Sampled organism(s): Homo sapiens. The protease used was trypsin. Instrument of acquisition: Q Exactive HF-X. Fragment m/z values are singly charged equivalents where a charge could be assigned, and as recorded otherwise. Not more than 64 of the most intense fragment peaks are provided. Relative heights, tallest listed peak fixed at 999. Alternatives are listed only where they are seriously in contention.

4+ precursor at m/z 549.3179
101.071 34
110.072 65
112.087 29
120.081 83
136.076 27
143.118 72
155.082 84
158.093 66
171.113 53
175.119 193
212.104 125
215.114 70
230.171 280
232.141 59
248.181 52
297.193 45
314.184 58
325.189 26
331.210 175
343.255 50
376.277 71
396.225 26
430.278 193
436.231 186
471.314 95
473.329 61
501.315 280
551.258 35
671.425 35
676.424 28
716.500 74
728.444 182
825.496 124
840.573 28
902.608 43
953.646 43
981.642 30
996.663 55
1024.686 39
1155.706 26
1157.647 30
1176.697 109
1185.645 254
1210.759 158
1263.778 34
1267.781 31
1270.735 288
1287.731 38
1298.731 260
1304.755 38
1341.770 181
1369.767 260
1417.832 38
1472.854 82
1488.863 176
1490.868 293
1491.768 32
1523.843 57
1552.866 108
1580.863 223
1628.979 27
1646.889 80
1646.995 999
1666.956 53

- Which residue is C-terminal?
  Arginine, i.e. R.

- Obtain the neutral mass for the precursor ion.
  Mass (neutral) 2193.242 Da, computed as (m/z − 1.00728) × 4.

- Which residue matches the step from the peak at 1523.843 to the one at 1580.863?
  A gap of 57.020 fits glycine (G), residue mass 57.021.

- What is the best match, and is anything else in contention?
  1. DSDK(tmt)RPSLGLAPGGLAVVGR	99%

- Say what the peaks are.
  112.087 Imm-R-NH3, 158.093 y1-NH3, 175.119 y1, 212.104 int PGG, 215.114 y2-NH3, 230.171 whole tag, 232.141 y2, 314.184 y3-NH3, 325.189 int PGGL, 331.210 y3, 396.225 int PGGLA, 430.278 y4, 501.315 y5, 671.425 y7, 728.444 y8, 825.496 y9, 1157.647 a9, 1185.645 b9, 1270.735 a10, 1298.731 b10, 1341.770 a11, 1369.767 b11, 1523.843 b13, 1552.866 a14, 1580.863 b14

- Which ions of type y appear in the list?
  y1, y2, y3, y4, y5, y7, y8 and y9.

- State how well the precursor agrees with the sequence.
  The computed m/z is 549.3181; the error is therefore -0.3 ppm.